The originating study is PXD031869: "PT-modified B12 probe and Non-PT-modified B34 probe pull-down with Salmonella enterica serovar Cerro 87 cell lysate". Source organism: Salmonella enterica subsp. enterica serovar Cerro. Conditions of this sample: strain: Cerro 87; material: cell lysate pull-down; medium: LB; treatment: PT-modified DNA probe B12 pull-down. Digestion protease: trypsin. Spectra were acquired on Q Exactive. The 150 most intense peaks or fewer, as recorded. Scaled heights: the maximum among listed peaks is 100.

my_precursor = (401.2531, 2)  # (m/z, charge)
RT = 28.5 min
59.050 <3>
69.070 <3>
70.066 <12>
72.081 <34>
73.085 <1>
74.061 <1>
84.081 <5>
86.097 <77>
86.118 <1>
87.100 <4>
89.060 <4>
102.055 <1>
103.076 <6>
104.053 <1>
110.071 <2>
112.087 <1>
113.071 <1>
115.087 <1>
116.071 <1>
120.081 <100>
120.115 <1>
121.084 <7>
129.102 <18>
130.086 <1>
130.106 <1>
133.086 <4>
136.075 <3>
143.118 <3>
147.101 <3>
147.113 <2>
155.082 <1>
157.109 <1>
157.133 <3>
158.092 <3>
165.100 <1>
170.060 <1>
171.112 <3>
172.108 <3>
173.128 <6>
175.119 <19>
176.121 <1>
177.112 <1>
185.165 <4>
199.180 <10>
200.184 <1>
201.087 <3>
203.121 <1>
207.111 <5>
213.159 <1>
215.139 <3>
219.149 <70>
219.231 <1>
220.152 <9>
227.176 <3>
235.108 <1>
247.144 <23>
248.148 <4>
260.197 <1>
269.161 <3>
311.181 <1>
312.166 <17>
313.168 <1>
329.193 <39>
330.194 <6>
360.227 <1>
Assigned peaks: y(1) +R 175.119, y(3) +PG 329.193, b(2) +FV 247.144, b(3) +I 360.227, y(1)-H2O 157.109, y(1)-NH3 158.092, y(3)-H2O 311.181, y(3)-NH3 312.166, a(2) 219.149, internal PG 155.082, internal VI-CO 185.165, internal II-CO 199.180, internal VI 213.159, internal II 227.176, imm P 70.066, imm V 72.081, imm L/I 86.097, imm R-NH3 112.087, imm F 120.081, imm V M+1 73.085, imm L/I M+1 87.100, imm F M+1 121.084, y(1) M+1 176.121, internal II-CO M+1 200.184, a(2) M+1 220.152, b(2) M+1 248.148, y(3)-NH3 M+1 313.168, y(3) M+1 330.194
Peptide: FVIIPGR (0.45); none of these (0.55)
Measured neutral mass: 800.492 Da